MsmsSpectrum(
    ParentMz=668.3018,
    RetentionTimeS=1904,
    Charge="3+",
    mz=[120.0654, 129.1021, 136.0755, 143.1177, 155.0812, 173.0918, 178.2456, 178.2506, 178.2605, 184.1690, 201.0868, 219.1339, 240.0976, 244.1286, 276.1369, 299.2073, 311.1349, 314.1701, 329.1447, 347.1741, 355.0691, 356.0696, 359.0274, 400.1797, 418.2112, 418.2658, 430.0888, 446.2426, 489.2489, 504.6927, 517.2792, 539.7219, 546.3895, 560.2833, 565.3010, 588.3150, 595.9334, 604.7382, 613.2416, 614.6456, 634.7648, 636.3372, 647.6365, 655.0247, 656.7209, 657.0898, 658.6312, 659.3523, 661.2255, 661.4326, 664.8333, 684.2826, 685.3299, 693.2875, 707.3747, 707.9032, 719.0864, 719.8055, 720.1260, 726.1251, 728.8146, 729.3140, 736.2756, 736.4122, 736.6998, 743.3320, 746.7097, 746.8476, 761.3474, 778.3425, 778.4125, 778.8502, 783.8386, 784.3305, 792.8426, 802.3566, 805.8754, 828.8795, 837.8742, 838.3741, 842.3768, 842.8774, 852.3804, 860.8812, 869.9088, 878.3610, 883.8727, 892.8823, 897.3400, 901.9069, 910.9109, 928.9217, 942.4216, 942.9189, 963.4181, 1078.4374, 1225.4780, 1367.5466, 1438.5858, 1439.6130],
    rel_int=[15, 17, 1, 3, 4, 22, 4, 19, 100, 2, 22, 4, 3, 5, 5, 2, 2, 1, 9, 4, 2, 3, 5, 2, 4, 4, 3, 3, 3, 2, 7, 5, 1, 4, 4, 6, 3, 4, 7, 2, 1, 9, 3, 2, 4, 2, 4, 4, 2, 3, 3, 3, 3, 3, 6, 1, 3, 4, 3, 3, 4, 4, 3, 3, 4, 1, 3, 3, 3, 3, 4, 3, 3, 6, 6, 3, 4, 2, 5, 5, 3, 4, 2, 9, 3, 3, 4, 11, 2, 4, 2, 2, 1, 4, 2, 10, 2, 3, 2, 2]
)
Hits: {"AEQAERYDDM[Oxidation]ASAMKAVT": 0.80, "AEQAERYDDMASAM[Oxidation]KAVT": 0.15}
Same sequence; the site is what is uncertain.
From protein: 14-3-3 protein eta (YWHAH, Q04917); Species: Homo sapiens; Measured neutral mass: 2001.884 Da
Annotation, taking the likeliest candidate:
* 120.07 = y1
* 219.13 = y2
* 418.27 = y4
* 707.37 = y7
* 778.41 = y8
* 802.36 = y14++
* 837.87 = y15++
* 901.91 = y16++
* 201.09 = b2
* 329.14 = b3
* 400.18 = b4
* 685.33 = b6
* 963.42 = b8
* 1078.44 = b9
* 539.72 = b9++
* 1225.48 = b10
* 613.24 = b10++
* 892.88 = b16++
* 942.42 = b17++
* 805.88 = y15-CH4SO++
* 869.91 = y16-CH4SO++
* 311.13 = b3-H2O
* 883.87 = b16-H2O++
* 173.09 = a2
* 299.21 = internal KAV
* 418.21 = internal SAMK
* 136.08 = Y immonium
* 838.37 = y15++ iso1

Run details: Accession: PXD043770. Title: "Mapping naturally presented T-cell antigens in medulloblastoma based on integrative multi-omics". The sample is from Homo sapiens. The sample: material: brain tumor tissue; clinical group: medulloblastoma; extract: HLA class II immunoprecipitation (Tü39 and L243). Peptides analyzed as is, no protease digest. Instrument and fragmentation method: Orbitrap Fusion Lumos, HCD.